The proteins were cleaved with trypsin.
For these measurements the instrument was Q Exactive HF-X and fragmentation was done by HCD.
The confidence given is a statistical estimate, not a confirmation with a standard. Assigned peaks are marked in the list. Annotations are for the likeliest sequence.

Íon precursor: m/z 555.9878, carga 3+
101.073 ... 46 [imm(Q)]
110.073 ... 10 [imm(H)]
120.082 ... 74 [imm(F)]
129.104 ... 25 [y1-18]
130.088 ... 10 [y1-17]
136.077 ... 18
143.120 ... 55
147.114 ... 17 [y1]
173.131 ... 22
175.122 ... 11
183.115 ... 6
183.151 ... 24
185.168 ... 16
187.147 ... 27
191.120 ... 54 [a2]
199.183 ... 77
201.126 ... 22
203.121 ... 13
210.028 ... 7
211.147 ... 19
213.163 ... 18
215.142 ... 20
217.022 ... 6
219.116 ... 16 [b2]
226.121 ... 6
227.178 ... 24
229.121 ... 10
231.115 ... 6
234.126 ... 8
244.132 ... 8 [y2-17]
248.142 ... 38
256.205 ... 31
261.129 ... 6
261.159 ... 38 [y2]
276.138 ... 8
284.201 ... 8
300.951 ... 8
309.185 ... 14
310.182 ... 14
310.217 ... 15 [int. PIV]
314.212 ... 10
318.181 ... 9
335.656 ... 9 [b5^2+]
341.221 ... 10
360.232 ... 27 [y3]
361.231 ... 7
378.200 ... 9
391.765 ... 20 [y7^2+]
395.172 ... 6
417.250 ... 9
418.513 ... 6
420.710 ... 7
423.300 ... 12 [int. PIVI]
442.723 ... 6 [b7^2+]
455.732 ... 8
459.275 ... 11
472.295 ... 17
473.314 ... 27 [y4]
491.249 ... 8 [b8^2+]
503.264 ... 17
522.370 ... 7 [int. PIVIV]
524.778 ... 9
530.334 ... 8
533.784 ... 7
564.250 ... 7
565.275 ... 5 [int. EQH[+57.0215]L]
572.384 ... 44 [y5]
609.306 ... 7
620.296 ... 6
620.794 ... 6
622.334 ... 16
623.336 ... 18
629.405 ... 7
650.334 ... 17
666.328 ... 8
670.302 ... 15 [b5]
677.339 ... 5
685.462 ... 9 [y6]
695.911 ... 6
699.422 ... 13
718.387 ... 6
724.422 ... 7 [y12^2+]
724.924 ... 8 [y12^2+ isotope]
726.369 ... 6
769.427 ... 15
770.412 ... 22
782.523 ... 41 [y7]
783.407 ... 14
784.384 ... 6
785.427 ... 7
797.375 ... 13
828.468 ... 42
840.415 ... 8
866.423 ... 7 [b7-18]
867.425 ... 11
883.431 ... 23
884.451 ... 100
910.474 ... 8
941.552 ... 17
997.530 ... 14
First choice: AFEQH[+57.0215]LTPIVIVNK
How sure: 0.40
Other contenders: [+57.0215]-AFEQHLTPIVIVNK 0.25
Too few site-determining ions to place the modification firmly.
Measured neutral mass: 1664.942 Da